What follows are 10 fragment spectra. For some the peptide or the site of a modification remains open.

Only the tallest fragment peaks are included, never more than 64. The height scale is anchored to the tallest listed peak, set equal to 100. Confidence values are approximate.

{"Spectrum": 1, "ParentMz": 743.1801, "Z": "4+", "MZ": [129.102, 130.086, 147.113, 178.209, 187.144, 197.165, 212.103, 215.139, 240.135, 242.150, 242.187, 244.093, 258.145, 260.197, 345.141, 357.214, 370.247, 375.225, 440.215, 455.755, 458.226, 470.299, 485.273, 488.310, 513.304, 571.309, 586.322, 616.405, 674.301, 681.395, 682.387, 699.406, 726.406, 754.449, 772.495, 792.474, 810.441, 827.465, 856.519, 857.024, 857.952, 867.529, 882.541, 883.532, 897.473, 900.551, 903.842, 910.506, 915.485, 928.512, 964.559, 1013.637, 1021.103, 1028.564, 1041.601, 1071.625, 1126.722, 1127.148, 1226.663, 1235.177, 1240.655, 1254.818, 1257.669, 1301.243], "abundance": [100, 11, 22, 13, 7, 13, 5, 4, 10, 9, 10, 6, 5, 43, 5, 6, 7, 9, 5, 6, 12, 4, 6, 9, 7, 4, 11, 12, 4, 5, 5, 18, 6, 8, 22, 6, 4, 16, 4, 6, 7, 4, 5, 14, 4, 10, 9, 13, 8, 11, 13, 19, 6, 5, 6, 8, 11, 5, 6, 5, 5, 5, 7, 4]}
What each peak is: nothing assigned
Candidates: unknown

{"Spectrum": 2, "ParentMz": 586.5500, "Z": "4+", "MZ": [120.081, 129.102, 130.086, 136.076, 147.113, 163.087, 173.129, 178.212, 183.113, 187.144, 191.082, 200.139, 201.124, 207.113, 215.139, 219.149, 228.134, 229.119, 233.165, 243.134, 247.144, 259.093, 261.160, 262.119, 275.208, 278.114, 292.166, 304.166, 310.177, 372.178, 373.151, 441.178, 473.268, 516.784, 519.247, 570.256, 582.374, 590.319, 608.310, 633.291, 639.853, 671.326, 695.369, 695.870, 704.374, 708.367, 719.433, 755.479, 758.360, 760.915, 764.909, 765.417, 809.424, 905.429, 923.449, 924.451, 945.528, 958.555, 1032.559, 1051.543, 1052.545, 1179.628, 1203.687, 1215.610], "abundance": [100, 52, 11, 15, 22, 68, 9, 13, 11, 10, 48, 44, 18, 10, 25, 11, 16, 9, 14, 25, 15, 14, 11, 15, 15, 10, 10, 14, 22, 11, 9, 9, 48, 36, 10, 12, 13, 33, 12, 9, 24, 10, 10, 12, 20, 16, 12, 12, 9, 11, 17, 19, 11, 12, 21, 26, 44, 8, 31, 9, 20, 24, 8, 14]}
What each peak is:
- y1, 147.113
- y2, 275.208
- y5, 582.374
- y6, 719.433
- y8, 945.528
- y8^2, 473.268
- y9, 1032.559
- y9^2, 516.784
- y10, 1179.628
- y10^2, 590.319
- y11^2, 639.853
- y12^2, 704.374
- y13^2, 760.915
- y1-H2O, 129.102
- y1-NH3, 130.086
- y12-H2O^2, 695.369
- y14-NH3^2, 809.424
- internal-LEE, 372.178
- internal-LEEF, 519.247
- internal-PEHHAV, 671.326
- Imm-F, 120.081
- y12-H2O^2 13C, 695.870
Candidates:
1) (ac)-FLEEFNLEVFSPEHHAVKK at M+1 | moderate
2) (ac)-FLEEFN(deam)LEVFSPEHHAVKK | very low
Either deamidation, or the instrument picked a heavier isotope.

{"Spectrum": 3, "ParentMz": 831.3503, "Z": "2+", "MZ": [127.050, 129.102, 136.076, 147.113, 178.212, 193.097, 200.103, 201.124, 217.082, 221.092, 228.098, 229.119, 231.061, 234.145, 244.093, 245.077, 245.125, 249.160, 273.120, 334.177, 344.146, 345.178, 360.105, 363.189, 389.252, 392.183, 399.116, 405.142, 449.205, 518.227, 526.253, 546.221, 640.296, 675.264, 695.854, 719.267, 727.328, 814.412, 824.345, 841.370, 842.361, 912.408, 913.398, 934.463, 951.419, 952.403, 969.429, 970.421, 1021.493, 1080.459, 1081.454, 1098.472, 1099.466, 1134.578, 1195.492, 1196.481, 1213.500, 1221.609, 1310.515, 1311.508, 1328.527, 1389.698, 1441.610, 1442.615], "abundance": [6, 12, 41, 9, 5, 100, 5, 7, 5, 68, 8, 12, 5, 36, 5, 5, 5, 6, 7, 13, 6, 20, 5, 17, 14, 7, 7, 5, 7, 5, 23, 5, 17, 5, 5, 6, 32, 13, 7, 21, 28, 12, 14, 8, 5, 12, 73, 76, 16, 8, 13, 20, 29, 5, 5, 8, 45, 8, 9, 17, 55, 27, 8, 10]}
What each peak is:
- y1, 147.113
- y2, 234.145
- y3, 363.189
- y4, 526.253
- y5, 640.296
- y6, 727.328
- y7, 841.370
- y8, 912.408
- y9, 969.429
- y10, 1098.472
- y11, 1213.500
- y12, 1328.527
- y13, 1441.610
- b2, 221.092
- b3, 334.177
- b4, 449.205
- y1-H2O, 129.102
- y3-H2O, 345.178
- y7-NH3, 824.345
- y9-H2O, 951.419
- y9-NH3, 952.403
- y10-H2O, 1080.459
- y10-NH3, 1081.454
- y11-H2O, 1195.492
- y11-NH3, 1196.481
- y12-H2O, 1310.515
- y12-NH3, 1311.508
- b5-H2O, 546.221
- b6-H2O, 675.264
- a2, 193.097
- internal-LD-CO, 201.124
- internal-ES, 217.082
- internal-LD, 229.119
- internal-DN(deam), 231.061
- internal-N(deam)E, 245.077
- internal-ANS, 273.120
- internal-LDN(deam), 344.146
- internal-DN(deam)E, 360.105
- internal-YLD, 392.183
- Imm-Y, 136.076
- y8 13C, 913.398
- y9 13C, 970.421
- y13 13C, 1442.615
Candidates:
1) GYLDN(deam)EGANSNYESK | high
2) GYLDNEGAN(deam)SNYESK | very low
Too few site-determining ions to place the modification firmly.

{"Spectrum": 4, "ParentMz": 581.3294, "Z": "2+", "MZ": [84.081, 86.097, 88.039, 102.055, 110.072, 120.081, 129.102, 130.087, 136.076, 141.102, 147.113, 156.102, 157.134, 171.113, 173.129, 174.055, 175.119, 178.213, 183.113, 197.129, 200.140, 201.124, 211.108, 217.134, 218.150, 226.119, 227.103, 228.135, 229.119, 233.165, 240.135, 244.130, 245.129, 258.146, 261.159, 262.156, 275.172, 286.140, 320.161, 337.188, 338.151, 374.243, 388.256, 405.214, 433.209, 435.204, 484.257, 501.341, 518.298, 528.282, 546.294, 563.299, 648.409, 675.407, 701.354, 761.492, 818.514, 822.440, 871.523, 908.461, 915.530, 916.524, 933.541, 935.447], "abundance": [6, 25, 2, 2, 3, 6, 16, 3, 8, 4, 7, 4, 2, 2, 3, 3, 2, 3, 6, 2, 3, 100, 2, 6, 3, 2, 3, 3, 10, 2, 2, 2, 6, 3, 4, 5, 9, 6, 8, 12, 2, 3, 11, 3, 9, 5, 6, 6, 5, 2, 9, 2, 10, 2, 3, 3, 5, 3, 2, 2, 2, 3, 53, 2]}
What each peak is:
- y1, 147.113
- y2, 218.150
- y3, 275.172
- y4, 388.256
- y5, 501.341
- y6, 648.409
- y7, 761.492
- y8, 818.514
- y9, 933.541
- b2, 229.119
- y1-H2O, 129.102
- y1-NH3, 130.087
- y2-H2O, 200.140
- y3-NH3, 258.146
- b2-H2O, 211.108
- a1, 88.039
- a2, 201.124
- internal-GL, 171.113
- internal-LF-CO, 233.165
- internal-LF, 261.159
- internal-IN(deam)G, 286.140
- internal-LFI, 374.243
- internal-N(deam)GLF, 433.209
- Imm-K-NH3, 84.081
- Imm-L/I, 86.097
- Imm-F, 120.081
Candidates:
1) DIN(deam)GLFIIGAK | very high

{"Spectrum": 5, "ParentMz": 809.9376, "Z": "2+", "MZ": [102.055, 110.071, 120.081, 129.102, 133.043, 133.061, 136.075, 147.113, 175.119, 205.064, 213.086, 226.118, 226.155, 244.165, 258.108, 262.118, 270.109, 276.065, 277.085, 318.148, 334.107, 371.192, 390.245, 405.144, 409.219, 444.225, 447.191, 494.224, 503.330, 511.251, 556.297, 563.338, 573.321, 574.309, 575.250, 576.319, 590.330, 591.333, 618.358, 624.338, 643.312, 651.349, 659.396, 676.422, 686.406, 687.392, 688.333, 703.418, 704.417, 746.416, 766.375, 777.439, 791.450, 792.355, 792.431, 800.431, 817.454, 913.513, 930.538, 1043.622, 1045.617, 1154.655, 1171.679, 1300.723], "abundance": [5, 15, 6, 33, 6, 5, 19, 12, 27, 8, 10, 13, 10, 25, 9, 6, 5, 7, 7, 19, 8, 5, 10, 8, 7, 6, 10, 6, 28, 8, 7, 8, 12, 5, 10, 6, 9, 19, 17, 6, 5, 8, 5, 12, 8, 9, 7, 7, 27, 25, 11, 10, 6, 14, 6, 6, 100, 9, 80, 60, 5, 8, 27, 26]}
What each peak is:
- y1, 175.119
- y3, 390.245
- y4, 503.330
- y5, 618.358
- y6, 746.416
- y7, 817.454
- y8, 930.538
- y9, 1043.622
- y10, 1171.679
- y11, 1300.723
- b3, 318.148
- b4, 447.191
- b5, 575.250
- b6, 688.333
- y8-NH3, 913.513
- y10-NH3, 1154.655
- b5-CH4SO, 511.251
- b6-CH4SO, 624.338
- precursor-CH4SO^2, 777.439
- precursor-H2O^2, 800.431
- internal-GM(ox), 205.064
- internal-EQ, 258.108
- internal-M(ox)E, 277.085
- internal-GM(ox)E, 334.107
- internal-EQL, 371.192
- internal-M(ox)EQ, 405.144
- Imm-E, 102.055
Candidates:
1) LGM(ox)EQLIAQDLSKR at M+1 | very high

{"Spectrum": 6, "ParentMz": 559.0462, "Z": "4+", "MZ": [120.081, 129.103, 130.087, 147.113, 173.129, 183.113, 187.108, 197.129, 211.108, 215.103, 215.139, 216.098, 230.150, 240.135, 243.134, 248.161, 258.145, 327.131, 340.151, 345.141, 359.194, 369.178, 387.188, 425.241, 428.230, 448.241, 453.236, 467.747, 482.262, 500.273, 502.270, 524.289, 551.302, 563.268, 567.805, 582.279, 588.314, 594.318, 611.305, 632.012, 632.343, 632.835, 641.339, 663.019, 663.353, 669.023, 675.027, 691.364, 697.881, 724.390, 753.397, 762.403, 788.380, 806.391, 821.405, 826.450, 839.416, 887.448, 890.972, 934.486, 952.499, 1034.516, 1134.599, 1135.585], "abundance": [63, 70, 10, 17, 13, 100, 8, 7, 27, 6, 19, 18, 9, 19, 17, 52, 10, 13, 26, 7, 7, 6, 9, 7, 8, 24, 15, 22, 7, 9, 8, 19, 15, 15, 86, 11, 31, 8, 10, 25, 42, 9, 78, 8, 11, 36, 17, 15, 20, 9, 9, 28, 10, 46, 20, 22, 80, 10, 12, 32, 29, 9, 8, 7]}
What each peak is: nothing assigned
Candidates: none found

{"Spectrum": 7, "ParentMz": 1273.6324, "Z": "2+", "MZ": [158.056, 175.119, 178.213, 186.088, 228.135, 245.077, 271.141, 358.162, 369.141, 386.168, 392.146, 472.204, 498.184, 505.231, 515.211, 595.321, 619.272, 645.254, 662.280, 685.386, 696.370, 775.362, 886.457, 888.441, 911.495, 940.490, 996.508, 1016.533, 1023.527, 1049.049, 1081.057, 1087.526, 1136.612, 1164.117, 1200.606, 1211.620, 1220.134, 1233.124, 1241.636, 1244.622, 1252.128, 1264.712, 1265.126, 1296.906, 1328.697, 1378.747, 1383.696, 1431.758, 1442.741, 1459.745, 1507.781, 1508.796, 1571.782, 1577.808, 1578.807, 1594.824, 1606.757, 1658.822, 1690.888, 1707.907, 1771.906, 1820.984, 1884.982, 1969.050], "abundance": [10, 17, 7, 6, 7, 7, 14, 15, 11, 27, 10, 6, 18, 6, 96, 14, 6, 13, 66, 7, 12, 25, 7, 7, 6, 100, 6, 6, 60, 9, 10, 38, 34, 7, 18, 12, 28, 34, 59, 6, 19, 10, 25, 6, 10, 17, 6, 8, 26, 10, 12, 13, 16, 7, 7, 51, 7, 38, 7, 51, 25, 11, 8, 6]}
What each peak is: nothing assigned
Candidates: no reliable match

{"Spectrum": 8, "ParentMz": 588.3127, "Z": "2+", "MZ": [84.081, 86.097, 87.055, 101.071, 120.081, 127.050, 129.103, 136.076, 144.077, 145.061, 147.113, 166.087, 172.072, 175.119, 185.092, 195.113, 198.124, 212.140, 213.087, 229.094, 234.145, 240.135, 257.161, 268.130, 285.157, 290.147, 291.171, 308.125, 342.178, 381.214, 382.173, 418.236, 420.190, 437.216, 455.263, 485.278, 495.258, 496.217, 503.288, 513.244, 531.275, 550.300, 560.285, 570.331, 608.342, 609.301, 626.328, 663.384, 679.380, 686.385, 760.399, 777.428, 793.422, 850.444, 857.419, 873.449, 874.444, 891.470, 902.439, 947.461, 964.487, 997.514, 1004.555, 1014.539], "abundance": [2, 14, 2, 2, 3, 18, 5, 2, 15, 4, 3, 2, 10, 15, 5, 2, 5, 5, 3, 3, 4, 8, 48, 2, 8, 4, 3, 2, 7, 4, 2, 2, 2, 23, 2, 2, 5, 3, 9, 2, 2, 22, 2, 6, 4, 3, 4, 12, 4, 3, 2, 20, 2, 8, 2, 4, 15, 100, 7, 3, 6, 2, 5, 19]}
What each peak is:
- y1, 175.119
- y3, 437.216
- y4, 550.300
- y6, 777.428
- y7, 891.470
- b2, 285.157
- b5, 626.328
- y3-NH3, 420.190
- y6-NH3, 760.399
- y7-NH3, 874.444
- b2-NH3, 268.130
- b3-NH3, 382.173
- b4-NH3, 495.258
- b5-NH3, 609.301
- a2, 257.161
- internal-NN, 229.094
- internal-NNL, 342.178
- internal-NLNL, 455.263
- Imm-K-NH3, 84.081
- Imm-L/I, 86.097
- Imm-N, 87.055
- Imm-F, 120.081
Candidates:
1) (ac)-KNNLNLDFR | moderate
2) (ac)-KNNNLLDFR | very low
These differ by one swap of neighbours.

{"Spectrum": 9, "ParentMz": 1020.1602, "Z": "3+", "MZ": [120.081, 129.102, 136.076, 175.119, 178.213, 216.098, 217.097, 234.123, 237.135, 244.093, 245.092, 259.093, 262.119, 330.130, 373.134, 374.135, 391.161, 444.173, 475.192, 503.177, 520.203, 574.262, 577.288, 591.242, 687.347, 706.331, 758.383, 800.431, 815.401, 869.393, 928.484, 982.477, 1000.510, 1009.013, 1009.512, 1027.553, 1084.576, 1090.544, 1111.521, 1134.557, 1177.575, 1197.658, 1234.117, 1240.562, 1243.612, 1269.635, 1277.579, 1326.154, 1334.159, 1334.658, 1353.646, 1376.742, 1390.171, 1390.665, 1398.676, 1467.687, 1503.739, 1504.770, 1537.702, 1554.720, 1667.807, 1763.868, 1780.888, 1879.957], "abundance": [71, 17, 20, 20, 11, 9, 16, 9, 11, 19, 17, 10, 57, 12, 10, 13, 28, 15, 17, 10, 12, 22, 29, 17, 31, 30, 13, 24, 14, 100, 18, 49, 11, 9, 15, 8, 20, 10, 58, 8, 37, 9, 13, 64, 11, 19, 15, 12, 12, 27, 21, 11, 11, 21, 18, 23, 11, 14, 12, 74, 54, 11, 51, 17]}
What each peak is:
- y1, 175.119
- y4, 577.288
- y5, 706.331
- y6, 869.393
- y7, 982.477
- y8, 1111.521
- y9, 1240.562
- y10, 1353.646
- y11, 1467.687
- y12, 1554.720
- y13, 1667.807
- y14, 1780.888
- y15, 1879.957
- y16^2, 1009.013
- y17^2, 1090.544
- y19^2, 1177.575
- y20^2, 1234.117
- y21^2, 1269.635
- y22^2, 1334.159
- y23^2, 1398.676
- b2, 262.119
- b3, 391.161
- b4, 520.203
- b5, 591.242
- b11, 1277.579
- b12, 1390.665
- b13, 1503.739
- y12-NH3, 1537.702
- y14-NH3, 1763.868
- y23-NH3^2, 1390.171
- b2-NH3, 245.092
- b3-NH3, 374.135
- b4-NH3, 503.177
- a2, 234.123
- internal-NE-CO, 216.098
- internal-HV, 237.135
- internal-NE, 244.093
- internal-EE, 259.093
- internal-EEA, 330.130
- internal-NEE, 373.134
- internal-NEEA, 444.173
- internal-SSYH, 475.192
- Imm-F, 120.081
- Imm-Y, 136.076
- y16^2 13C, 1009.512
- y22^2 13C, 1334.658
Candidates:
1) FNEEAISSYHVIISNLEEIYENC(cam)KR at M+1 | very high

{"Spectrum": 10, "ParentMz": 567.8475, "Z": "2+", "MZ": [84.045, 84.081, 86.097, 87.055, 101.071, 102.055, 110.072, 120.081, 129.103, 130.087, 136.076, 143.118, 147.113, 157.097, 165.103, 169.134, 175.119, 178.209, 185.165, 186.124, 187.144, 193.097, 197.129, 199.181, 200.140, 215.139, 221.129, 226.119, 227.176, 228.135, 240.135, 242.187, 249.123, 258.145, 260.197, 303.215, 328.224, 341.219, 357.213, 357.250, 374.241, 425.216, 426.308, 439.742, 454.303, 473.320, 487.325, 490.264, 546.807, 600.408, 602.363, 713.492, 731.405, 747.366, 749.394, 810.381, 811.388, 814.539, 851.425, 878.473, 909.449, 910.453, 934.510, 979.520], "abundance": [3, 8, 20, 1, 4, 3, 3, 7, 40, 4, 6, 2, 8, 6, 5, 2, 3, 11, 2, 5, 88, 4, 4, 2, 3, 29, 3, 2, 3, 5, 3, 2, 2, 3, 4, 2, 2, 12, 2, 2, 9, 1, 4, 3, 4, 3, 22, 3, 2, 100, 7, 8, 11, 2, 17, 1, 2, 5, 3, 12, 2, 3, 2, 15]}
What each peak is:
- y1, 147.113
- y2, 260.197
- y4, 487.325
- y5, 600.408
- y6, 713.492
- y6^2, 357.250
- y1-H2O, 129.103
- y1-NH3, 130.087
- y2-H2O, 242.187
- internal-IQV, 341.219
- internal-LIQV, 454.303
- Imm-Q-NH3, 84.045
- Imm-K-NH3, 84.081
- Imm-L/I, 86.097
- Imm-Q, 101.071
- Imm-Y, 136.076
Candidates:
1) (ac)-YSKLIQVIK at M+1 | high

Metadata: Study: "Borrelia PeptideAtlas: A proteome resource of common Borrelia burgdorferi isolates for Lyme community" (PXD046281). Sample source (organism): Borreliella burgdorferi. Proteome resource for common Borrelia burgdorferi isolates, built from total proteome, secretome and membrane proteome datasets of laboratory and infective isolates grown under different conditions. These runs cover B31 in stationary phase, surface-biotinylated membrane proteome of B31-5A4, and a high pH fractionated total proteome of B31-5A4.